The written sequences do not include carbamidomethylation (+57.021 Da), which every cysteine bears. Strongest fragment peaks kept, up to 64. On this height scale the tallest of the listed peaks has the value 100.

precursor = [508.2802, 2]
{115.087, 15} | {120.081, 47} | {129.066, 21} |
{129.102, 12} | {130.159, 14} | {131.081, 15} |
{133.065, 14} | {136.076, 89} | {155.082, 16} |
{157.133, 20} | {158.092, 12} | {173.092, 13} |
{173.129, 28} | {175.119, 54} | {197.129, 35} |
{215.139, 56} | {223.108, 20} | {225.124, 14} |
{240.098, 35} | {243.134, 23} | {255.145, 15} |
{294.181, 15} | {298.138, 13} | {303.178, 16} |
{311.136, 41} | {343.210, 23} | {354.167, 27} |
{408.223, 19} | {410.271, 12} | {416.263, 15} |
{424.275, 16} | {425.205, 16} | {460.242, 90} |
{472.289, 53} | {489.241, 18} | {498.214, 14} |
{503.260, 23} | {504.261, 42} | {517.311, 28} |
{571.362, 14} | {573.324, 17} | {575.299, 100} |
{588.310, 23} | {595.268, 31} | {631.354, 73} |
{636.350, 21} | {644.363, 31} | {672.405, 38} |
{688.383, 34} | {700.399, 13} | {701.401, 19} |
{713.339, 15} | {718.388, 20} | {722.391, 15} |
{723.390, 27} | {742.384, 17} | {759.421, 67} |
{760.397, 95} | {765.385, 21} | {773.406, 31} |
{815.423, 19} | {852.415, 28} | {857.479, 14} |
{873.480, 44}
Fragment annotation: 175.119 y1; 303.178 y2; 416.263 y3; 517.311 y4; 631.354 y5; 760.397 y6; 873.480 y7; 158.092 y1-NH3; 742.384 y6-H2O; 115.087 a2
Peptide candidates:
1. AALENTLQR [0.99]
Molecular formula: C42H74N14O15; Calculated monoisotopic mass: 1014.5458 Da; Explained intensity: 20%; Bond coverage: 7 of 8; Protein match: Conserved hypothetical alanine and leucine rich protein (Rv3603c, O06279); Species: Mycobacterium tuberculosis; Precursor neutral mass: 1014.546 Da; Residues whose order the peaks leave open: none
Probably mixed in: EQAIATMPR [z=2] - 504.261 y4; 575.299 y5; 688.383 y6; 759.421 y7

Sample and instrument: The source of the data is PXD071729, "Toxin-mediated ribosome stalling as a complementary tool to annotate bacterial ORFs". Sample: Mycobacterium tuberculosis H37Rv. Protein cleavage by trypsin. Mass spectrometer used: Orbitrap Eclipse.